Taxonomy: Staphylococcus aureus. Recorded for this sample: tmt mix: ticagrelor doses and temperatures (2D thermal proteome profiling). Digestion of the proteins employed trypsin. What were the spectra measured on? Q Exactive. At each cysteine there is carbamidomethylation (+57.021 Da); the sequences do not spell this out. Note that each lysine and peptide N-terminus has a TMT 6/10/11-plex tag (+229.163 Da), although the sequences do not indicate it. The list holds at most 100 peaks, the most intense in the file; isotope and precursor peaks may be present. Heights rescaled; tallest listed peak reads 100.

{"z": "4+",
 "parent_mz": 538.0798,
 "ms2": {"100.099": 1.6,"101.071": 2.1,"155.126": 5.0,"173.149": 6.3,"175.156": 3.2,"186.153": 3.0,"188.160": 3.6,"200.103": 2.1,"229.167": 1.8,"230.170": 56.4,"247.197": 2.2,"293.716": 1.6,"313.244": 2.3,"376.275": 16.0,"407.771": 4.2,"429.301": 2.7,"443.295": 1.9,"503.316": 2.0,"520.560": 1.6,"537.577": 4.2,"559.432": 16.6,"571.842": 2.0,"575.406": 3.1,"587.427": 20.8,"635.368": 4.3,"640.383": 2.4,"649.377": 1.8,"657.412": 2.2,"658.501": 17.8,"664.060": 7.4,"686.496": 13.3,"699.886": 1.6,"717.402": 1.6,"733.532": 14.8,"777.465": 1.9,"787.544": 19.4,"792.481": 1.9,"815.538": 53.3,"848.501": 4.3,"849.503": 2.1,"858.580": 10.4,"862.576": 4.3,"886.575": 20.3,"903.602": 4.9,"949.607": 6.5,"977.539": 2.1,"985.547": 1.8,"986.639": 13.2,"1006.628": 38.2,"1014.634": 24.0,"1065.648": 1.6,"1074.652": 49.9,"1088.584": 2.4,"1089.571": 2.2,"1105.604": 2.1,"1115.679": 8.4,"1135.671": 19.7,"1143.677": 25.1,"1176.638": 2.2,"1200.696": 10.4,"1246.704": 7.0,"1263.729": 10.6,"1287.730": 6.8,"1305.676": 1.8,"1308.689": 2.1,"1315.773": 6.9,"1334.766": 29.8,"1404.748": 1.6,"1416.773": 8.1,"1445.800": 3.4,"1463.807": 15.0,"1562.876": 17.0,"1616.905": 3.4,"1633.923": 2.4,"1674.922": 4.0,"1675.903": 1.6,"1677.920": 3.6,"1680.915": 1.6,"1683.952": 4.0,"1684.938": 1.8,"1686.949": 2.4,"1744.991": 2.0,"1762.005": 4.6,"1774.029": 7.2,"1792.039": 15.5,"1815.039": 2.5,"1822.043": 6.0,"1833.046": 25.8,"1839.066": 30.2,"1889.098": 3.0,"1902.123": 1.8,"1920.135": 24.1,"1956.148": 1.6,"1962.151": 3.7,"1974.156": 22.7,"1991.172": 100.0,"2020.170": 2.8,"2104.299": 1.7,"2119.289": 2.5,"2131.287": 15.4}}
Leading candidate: KVEAQEGSEKK (prob. 0.99)
PTMs: only the fixed ones
Molecular formula: C83[13C]16H169N19[15N]4O28
Bond coverage: 10 of 10
Protein's organism: Staphylococcus aureus
Fragment assignments: 230.170 is cleaved tag | 815.538 is b3 | 1006.628 is y5 | 1334.766 is y8 | 1143.677 is b6 | 1014.634 is b5 | 587.427 is b1 | 886.575 is b4 | 1135.671 is y6 | 787.544 is a3 | 658.501 is a2 | 1562.876 is y10 | 559.432 is a1 | 376.275 is y1 | 1463.807 is y9 | 733.532 is y2 | 686.496 is b2 | 986.639 is a5 | 1263.729 is y7 | 1200.696 is b7 | 858.580 is a4 | 1115.679 is a6 | 1416.773 is b9 | 1774.029 is b10 | 1246.704 is y7-NH3 | 1287.730 is b8 | 949.607 is y4 | 862.576 is y3 | 635.368 is b8-H2O++ | 1445.800 is y9-H2O | 200.103 is int(AQ) | 101.071 is imm(Q) | 699.886 is b9-H2O++